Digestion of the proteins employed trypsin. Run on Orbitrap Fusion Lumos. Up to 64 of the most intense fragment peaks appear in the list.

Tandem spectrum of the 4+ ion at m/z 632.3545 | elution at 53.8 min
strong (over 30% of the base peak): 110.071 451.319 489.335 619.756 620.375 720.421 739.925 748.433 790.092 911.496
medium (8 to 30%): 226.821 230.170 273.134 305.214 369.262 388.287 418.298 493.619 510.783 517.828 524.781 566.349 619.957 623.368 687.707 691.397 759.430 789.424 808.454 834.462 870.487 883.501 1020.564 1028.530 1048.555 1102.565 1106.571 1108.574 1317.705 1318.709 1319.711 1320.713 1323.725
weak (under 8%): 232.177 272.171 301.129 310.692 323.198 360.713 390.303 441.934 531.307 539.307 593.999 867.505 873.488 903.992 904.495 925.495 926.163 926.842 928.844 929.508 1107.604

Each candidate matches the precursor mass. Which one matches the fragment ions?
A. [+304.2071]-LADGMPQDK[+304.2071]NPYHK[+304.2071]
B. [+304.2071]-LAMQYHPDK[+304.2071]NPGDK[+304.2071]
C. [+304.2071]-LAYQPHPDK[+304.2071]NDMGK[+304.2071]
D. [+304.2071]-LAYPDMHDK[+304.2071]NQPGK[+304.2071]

B

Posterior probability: 99%
Marked peaks:
110.071  immonium H
273.134  int(YH-CO)
301.129  int(YH)
305.214  tag ion
360.713  y4++
390.303  a1+
418.298  b1+
451.319  y1+
489.335  b2+
493.619  y8+++
524.781  b6++
539.307  y9+++
566.349  y2+
620.375  b3+
623.368  y3+
691.397  y7++
720.421  y4+
739.925  y8++
748.433  b4+
759.430  int(PDK[+304.2071]N)
808.454  y9++
834.462  y5+
883.501  a5+
903.992  b10++
904.495  b10++ M+1
911.496  b5+
1020.564  a6+
1048.555  b6+